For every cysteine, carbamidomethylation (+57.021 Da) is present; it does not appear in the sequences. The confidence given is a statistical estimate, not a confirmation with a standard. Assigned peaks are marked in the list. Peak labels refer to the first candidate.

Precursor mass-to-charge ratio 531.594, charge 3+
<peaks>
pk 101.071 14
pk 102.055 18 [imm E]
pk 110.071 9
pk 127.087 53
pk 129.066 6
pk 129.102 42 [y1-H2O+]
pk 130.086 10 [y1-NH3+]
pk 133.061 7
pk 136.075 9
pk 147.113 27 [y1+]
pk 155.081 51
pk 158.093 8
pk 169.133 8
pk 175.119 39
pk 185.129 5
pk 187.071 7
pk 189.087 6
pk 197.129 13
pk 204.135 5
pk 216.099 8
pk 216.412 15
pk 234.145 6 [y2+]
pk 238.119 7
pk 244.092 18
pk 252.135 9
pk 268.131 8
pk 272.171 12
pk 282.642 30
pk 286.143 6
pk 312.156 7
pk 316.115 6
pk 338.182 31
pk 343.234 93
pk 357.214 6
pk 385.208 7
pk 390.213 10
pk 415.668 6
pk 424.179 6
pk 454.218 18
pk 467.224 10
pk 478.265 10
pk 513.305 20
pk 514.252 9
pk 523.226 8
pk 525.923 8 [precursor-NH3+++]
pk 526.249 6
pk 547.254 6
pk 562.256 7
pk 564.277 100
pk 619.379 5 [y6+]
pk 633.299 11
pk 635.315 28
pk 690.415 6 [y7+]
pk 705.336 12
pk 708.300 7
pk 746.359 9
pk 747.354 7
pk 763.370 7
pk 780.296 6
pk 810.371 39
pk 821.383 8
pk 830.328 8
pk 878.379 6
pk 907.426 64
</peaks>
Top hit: KEEEEEEASKVASK
Confidence: probable
Theoretical neutral mass: 1591.7577 Da
Matched intensity: 12%
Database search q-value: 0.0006
From protein: Alpha-internexin (INA, Q16352)
Taxon: Homo sapiens
Measured neutral mass: 1591.760 Da
Likely also present: NGKDQDGDQAPEYR (3+, m/z 531.57): y1+ = 175.12, y2+ = 338.18, y3+ = 467.22, y4+ = 564.28, y5+ = 635.32, y6+ = 763.37, b8+ = 830.33

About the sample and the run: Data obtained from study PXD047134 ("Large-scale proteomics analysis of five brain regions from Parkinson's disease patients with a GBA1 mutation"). organism=Homo sapiens. Sample details: material: brain tissue; clinical group: idiopathic Parkinson's disease. Proteins were proteolysed with trypsin. How were the spectra acquired? On Q Exactive HF, using HCD.